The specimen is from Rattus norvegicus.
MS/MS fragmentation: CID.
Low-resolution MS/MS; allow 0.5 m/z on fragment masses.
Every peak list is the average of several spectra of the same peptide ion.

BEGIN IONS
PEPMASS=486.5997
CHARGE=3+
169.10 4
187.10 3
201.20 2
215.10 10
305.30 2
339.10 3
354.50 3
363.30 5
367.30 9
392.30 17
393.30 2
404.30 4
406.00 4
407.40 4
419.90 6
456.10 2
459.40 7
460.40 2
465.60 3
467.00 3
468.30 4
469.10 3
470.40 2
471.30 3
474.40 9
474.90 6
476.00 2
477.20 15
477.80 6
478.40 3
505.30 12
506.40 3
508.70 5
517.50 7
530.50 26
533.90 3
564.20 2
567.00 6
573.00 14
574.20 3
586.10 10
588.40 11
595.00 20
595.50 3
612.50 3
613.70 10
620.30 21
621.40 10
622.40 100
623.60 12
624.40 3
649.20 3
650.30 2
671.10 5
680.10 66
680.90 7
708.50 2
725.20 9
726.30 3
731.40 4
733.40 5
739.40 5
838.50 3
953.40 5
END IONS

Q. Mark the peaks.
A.
ion	m/z
y(3) +ASK	305.30
y(4) +S	392.30
y(5) +I	505.30
y(6) +D	620.30
y(7) +L	733.40
y(7) 2+	367.30
y(11) 2+	573.00
y(12) 2+ +V	622.40
y(13) 2+ +D	680.10
b(2) +VD	215.10
b(7) 2+	363.30
b(8) +L	838.50
b(8) 2+	419.90
b(9) +D	953.40
b(9) 2+	477.20
b(10) 2+ +I	533.90
a(2)	187.10
y(4) M+1	393.30
y(5) M+1	506.40
y(6) M+1	621.40

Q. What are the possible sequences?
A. VDVKGPELDISASK
Match confidence: 99%

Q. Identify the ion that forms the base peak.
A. The peak at m/z 622.40 is the ion y(12) 2+, which here means the last 12 residues (VKGPELDISASK), charge 2+.

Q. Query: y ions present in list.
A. y3, y4, y5, y6, y7, y11, y12 and y13.

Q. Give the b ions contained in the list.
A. b2, b7, b8, b9 and b10.